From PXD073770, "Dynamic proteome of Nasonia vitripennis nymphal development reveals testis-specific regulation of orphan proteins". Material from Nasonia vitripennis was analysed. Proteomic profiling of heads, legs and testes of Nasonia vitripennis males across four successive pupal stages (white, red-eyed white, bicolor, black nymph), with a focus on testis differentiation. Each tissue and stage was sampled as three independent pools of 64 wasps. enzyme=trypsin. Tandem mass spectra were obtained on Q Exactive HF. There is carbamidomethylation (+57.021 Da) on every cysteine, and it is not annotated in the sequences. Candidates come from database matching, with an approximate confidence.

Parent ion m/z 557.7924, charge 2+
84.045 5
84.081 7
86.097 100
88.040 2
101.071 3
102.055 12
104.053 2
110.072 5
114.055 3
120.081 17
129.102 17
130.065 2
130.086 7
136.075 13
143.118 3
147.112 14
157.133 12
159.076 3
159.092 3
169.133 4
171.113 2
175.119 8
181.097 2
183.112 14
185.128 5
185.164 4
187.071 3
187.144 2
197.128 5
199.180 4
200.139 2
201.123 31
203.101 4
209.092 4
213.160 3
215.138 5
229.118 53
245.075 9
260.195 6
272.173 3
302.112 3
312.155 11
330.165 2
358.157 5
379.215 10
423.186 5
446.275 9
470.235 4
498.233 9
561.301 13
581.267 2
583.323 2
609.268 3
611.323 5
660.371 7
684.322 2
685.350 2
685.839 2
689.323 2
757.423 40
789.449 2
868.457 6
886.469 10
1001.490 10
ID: LDEPVDWIK
ID confidence: 0.99
Molecular formula: C52H79N11O16; Calculated mass: 1113.5706 Da; Backbone bonds with an ion: 8 of 8; Measured neutral mass: 1113.570 Da
Ions assigned:
84.045 5 imm(E-H2O)
84.081 7 imm(K-NH3)
86.097 100 imm(L/I)
88.040 2 imm(D)
101.071 3 unassigned
102.055 12 imm(E)
104.053 2 unassigned
110.072 5 unassigned
114.055 3 unassigned
120.081 17 unassigned
129.102 17 y1-H2O
130.065 2 unassigned
130.086 7 y1-NH3
136.075 13 unassigned
143.118 3 unassigned
147.112 14 y1
157.133 12 unassigned
159.076 3 unassigned
159.092 3 imm(W)
169.133 4 internal-PV-CO
171.113 2 unassigned
175.119 8 unassigned
181.097 2 unassigned
183.112 14 unassigned
185.128 5 unassigned
185.164 4 unassigned
187.071 3 unassigned
187.144 2 unassigned
197.128 5 internal-PV
199.180 4 unassigned
200.139 2 unassigned
201.123 31 a2
203.101 4 unassigned
209.092 4 unassigned
213.160 3 unassigned
215.138 5 unassigned
229.118 53 b2
245.075 9 internal-DE
260.195 6 y2
272.173 3 unassigned
302.112 3 internal-DW
312.155 11 internal-PVD
330.165 2 a3
358.157 5 b3
379.215 10 y6++
423.186 5 unassigned
446.275 9 y3
470.235 4 unassigned
498.233 9 internal-PVDW
561.301 13 y4
581.267 2 unassigned
583.323 2 unassigned
609.268 3 unassigned
611.323 5 unassigned
660.371 7 y5
684.322 2 unassigned
685.350 2 unassigned
685.839 2 unassigned
689.323 2 unassigned
757.423 40 y6
789.449 2 unassigned
868.457 6 y7-H2O
886.469 10 y7
1001.490 10 y8